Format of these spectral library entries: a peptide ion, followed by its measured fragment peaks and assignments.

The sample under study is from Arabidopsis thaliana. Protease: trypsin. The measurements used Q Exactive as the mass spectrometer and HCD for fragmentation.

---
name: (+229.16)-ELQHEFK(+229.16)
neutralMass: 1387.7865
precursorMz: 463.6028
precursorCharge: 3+
peakList:
  - [600.355, 100.00, "b3"]
  - [523.344, 72.95, "y2"]
  - [110.071, 72.02, "imm. H"]
  - [652.386, 45.00, "y3"]
  - [472.296, 44.09, "b2"]
  - [376.275, 37.45, "y1"]
  - [230.170, 35.40, "tag ion"]
  - [359.211, 26.51, "b1"]
  - [489.322, 19.15]
  - [572.360, 19.04, "a3"]
  - [175.119, 17.57]
  - [248.180, 15.31]
  - [346.699, 14.23]
  - [369.210, 13.54, "b4²⁺"]
  - [634.376, 10.35, "y3-H2O"]
  - [433.730, 10.08, "b5²⁺"]
  - [566.585, 8.28]
  - [444.300, 7.87, "a2"]
  - [789.447, 7.64, "y4"]
  - [355.213, 7.46]
  - [395.225, 6.72, "y4²⁺"]
  - [361.027, 6.71]
  - [489.677, 6.44]
  - [345.197, 6.40]
  - [360.028, 6.37]
  - [331.216, 6.35, "a1"]
  - [566.252, 6.35]
  - [360.697, 6.12, "b4-NH3²⁺"]
  - [737.414, 6.02, "b4"]
  - [560.248, 5.98]
  - [267.109, 5.58, "int HE"]
  - [221.102, 5.56]
  - [465.218, 5.34]
  - [173.450, 5.03]
  - [460.219, 4.89]
  - [457.930, 4.68, "p-NH3³⁺"]
  - [441.767, 4.62]
  - [365.237, 4.49]
  - [249.097, 4.40, "int HE-H2O"]
  - [503.556, 4.19]
  - [239.112, 4.18, "int HE-CO"]
  - [599.351, 4.03]
  - [377.216, 4.00]
  - [709.427, 3.96]
  - [491.135, 3.47]
  - [565.913, 3.39]
  - [433.297, 3.30]
  - [419.737, 3.14]
  - [762.310, 3.03]
  - [772.813, 3.03]
  - [771.817, 3.01]
  - [158.092, 2.88]
  - [505.321, 2.85]
  - [541.902, 2.84]
  - [231.113, 2.83]
  - [365.687, 2.78]
  - [677.780, 2.78]
  - [616.336, 2.75]
  - [359.027, 2.72]
  - [454.757, 2.70]
  - [471.304, 2.62]
  - [603.732, 2.61]
  - [770.809, 2.61]
  - [582.336, 2.60]
Chance of being right: 0.99